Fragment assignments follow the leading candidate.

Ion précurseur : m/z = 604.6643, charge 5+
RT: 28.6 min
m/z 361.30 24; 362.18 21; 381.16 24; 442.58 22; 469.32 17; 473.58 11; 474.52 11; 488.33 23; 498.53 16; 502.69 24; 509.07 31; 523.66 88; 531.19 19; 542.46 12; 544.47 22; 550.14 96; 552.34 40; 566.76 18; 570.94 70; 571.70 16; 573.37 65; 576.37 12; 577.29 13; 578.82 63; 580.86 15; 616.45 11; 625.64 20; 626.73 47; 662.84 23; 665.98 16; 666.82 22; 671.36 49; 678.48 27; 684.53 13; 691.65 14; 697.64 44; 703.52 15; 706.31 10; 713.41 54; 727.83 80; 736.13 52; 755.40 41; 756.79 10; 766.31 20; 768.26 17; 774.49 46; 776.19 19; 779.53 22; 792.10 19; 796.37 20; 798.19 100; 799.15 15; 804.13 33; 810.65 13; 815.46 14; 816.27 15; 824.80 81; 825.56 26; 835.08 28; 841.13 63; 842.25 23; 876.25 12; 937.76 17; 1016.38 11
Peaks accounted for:
| m/z | ion |
|---|---|
| 361.30 | y3+ |
| 684.53 | y5+ |
| 570.94 | y9++ |
| 776.19 | y13++ |
| 824.80 | y14++ |
| 550.14 | y14+++ |
| 697.64 | y18+++ |
| 815.46 | b7+ or y14-H2O++ |
Peptide candidates: {"LPEC[Carbamidomethyl]EADDGC[Carbamidomethyl]PKPPEIAHGYVEH[Carbamidomethyl]SVR": "long shot", "LPEC[Carbamidomethyl]EADDGC[Carbamidomethyl]PKPPEIAHGYVE[Carbamidomethyl]HSVR": "long shot", "LPEC[Carbamidomethyl]EADDGC[Carbamidomethyl]PKPPEIAH[Carbamidomethyl]GYVEHSVR": "long shot"}
Measured neutral mass: 3018.285 Da

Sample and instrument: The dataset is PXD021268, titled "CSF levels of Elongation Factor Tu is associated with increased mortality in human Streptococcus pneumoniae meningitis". The sample material stems from Homo sapiens. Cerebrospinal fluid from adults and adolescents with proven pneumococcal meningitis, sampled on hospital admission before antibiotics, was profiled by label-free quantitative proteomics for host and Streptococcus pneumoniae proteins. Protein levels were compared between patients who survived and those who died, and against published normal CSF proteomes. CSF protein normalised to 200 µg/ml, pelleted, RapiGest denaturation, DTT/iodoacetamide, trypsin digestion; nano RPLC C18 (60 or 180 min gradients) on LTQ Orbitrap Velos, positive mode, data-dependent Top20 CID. Sample conditions: material: cerebrospinal fluid; clinical group: pneumococcal meningitis; time: hospital admission, before antibiotics. Digestion enzyme: trypsin. The fragmentation method was CID. Fragment masses are of low resolution, good to about 0.5 m/z.